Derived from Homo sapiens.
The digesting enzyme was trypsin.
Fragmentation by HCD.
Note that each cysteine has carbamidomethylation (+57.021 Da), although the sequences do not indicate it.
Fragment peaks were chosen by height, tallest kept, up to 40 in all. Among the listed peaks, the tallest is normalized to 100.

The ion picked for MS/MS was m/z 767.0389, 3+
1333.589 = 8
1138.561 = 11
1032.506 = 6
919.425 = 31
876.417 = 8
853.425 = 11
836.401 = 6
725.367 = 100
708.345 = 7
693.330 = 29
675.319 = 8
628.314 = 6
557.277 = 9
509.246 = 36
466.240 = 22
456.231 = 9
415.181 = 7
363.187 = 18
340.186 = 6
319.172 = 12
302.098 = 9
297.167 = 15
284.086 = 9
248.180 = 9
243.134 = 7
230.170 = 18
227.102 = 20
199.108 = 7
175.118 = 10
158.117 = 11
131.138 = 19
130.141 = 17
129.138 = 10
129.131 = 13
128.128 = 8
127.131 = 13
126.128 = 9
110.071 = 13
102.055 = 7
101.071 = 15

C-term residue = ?
Arginine, written R.

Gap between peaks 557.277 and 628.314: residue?
It works out to 71.037, which fits alanine (A) (residue mass 71.037).

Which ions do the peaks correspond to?
101.071 immonium Q; 102.055 immonium E; 110.071 immonium H; 175.118 y1; 199.108 PE-CO internal; 227.102 PE internal; 243.134 EI internal; 284.086 EGD-H2O internal; 297.167 b2; 302.098 EGD internal; 319.172 y3; 340.186 PEI internal; 363.187 y7(2+); 415.181 IEGD internal; 456.231 y4; 466.240 RPDP internal; 509.246 b4; 557.277 y5; 628.314 y6; 675.319 b6-H2O; 693.330 b6; 708.345 y7-NH3; 725.367 y7; 836.401 b15(2+); 853.425 y8; 919.425 b8; 1032.506 b9; 1138.561 y11; 1333.589 b12

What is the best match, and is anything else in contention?
(carb)-PRPDPSPEIEGDLQPATHGSR
Estimated confidence: confident, 99%

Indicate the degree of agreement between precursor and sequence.
Error -1.7 ppm vs. calculated m/z 767.0402.

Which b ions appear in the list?
b2, b4, b6, b8, b9, b12 and b15.